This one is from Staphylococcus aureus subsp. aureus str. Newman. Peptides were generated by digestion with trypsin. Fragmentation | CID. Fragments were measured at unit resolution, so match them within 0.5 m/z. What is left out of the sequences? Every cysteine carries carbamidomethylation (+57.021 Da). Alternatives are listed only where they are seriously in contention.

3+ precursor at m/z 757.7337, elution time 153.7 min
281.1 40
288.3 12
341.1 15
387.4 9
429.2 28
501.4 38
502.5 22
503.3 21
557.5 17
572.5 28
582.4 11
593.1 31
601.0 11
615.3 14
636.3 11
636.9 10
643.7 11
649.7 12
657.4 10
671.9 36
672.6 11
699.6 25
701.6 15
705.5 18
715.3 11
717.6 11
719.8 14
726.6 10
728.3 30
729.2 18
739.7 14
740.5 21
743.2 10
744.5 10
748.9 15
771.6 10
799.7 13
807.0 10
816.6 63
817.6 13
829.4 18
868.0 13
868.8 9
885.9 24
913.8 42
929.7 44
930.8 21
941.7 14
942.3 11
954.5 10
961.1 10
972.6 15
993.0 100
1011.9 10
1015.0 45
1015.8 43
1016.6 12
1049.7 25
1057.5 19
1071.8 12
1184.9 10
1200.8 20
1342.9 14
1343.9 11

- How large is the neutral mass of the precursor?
  (m/z − 1.00728) × 3 = 2270.179 Da.

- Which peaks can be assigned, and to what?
  288.3: y2, 387.4: y3, 501.4: y4, 572.5: y5, 601.0: y11^2 or b11^2, 671.9: b13^2, 701.6: y6, 715.3: y13^2, 719.8: b14-H2O^2, 728.3: b14^2, 816.6: y7, 817.6: y7+i, 829.4: y15^2, 885.9: y16^2 or b17^2, 929.7: y8, 930.8: y8+i, 972.6: b9, 993.0: b19^2, 1057.5: y19^2, 1071.8: y10 or b10, 1200.8: y11 or b11, 1342.9: b13, 1343.9: b13+i

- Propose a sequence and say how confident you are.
  SAPFVILDEVEAALDEANVIR 0.99

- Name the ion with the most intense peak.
  The peak at m/z 993.0 comes from b19^2, that is, the first 19 residues (SAPFVILDEVEAALDEANV), charge 2+.

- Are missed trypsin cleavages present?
  There are none.

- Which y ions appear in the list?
  y2, y3, y4, y5, y6, y7, y8, y13, y15 and y19.